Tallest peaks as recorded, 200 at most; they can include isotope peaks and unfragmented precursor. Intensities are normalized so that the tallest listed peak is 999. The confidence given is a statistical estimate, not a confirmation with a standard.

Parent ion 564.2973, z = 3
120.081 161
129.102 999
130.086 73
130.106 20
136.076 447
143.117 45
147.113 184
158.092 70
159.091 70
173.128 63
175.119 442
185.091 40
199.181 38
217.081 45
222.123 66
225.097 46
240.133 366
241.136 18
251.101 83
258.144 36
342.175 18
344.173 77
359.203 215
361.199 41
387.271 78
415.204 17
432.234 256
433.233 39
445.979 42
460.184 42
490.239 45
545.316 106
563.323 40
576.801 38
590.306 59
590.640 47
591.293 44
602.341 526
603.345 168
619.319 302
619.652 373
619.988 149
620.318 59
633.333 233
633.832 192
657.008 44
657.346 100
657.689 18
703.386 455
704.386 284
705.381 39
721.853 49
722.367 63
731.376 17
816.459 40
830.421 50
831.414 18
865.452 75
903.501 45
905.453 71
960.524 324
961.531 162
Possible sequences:
  EKSEEKGSLTGLAWR	0.99
PTMs: none
Formula: C73H119N21O25
Theoretical neutral mass: 1689.8686 Da
Mass error: +0.9 ppm
Matched intensity: 42%
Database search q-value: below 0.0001
Measured neutral mass: 1689.870 Da
Residues whose order the peaks leave open: E1-K2, S3-K6, S8-L9
Assigned peaks: 175.119 -> y1; 361.199 -> y2; 432.234 -> y3; 545.316 -> y4; 602.341 -> y5; 703.386 -> y6; 903.501 -> y8; 960.524 -> y9; 258.144 -> b2; 158.092 -> y1-NH3; 344.173 -> y2-NH3; 415.204 -> y3-NH3; 240.133 -> b2-H2O; 217.081 -> int SE; 159.091 -> imm. W; 241.136 -> b2-H2O 13C; 603.345 -> y5 13C; 704.386 -> y6 13C; 961.531 -> y9 13C

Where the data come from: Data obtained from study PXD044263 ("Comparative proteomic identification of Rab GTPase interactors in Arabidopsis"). The sample was taken from Arabidopsis thaliana. Conditions of this sample: strain: Col-0; material: roots; treatment: naphthyl acetic acid; dose: 5 µM; time: 3 days after treatment (17 days growth); medium: 0.3x Murashige and Skoog, 1% sucrose, liquid; extract: anti-GFP co-immunoprecipitation of crosslinked microsomes. Proteolysis: trypsin. The instrument used was Q Exactive.